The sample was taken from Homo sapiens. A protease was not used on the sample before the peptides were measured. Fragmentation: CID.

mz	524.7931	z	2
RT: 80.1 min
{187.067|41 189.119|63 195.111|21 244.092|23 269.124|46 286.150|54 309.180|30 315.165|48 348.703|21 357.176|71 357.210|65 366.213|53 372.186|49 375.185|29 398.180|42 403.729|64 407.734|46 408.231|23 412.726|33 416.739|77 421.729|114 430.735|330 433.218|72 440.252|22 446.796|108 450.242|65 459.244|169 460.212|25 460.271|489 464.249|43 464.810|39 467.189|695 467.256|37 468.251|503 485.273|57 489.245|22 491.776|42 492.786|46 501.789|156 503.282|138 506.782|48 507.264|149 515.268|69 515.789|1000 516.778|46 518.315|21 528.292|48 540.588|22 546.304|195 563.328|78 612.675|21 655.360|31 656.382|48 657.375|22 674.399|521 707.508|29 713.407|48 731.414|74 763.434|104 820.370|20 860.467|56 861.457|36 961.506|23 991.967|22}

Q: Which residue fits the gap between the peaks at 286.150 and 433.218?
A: Difference 147.068, in line with phenylalanine (F) (residue mass 147.068).

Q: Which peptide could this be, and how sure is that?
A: ERFLKGEGL [high]

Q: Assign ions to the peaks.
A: internal GEG 244.09 | b2-NH3 269.12 | b2 286.15 | internal KGE 315.17 | y4-H2O 357.18 | b6-H2O++ 357.21 | b6++ 366.21 | internal KGEG 372.19 | y4 375.19 | b7-H2O++ 421.73 | b7++ 430.74 | b3 433.22 | b8-H2O++ 450.24 | b8++ 459.24 | y8++ 460.27 | y5-H2O 485.27 | y5 503.28 | prec-H2O++ 515.79 | b4-H2O 528.29 | b4 546.30 | b5-H2O 656.38 | b5-NH3 657.38 | b5 674.40 | b6-H2O 713.41 | b6 731.41 | y7 763.43 | b7 860.47

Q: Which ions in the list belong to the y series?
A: y4, y5, y7 and y8.

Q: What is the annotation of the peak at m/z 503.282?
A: The ion y5 accounts for m/z 503.282: the last 5 residues (KGEGL), charge 1+.

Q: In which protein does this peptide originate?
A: Beta-catenin-like protein 1 (CTNNBL1, Q8WYA6), residues 328 to 336.

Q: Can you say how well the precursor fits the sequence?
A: theoretical_mz=524.7929; error=+0.3 ppm.